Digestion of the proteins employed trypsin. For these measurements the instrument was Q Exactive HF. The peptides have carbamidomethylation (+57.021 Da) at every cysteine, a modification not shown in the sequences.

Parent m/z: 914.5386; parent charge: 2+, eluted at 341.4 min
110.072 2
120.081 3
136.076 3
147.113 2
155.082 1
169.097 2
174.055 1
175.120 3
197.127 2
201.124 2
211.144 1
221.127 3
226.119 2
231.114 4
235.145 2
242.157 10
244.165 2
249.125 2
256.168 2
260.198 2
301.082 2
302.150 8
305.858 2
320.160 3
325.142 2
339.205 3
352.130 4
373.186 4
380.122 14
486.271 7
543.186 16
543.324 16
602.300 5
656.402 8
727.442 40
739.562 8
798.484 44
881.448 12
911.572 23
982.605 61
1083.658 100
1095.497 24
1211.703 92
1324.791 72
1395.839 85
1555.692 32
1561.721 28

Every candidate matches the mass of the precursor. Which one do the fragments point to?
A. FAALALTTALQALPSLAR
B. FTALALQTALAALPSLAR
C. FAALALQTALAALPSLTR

Candidate B, FTALALQTALAALPSLAR. Matched b and y ions stand at 4 for A, 13 for B and 1 for C.

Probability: 0.99
Labelled peaks:
mz,ion
120.081,immonium F
175.120,y1
201.124,int SL
211.144,int LP
221.127,a2
231.114,b2-H2O
249.125,b2
256.168,int ALA
302.150,b3-H2O
320.160,b3
486.271,b5-H2O
543.324,y5
656.402,y6
727.442,y7
798.484,y8
911.572,y9
982.605,y10
1083.658,y11
1211.703,y12
1324.791,y13
1395.839,y14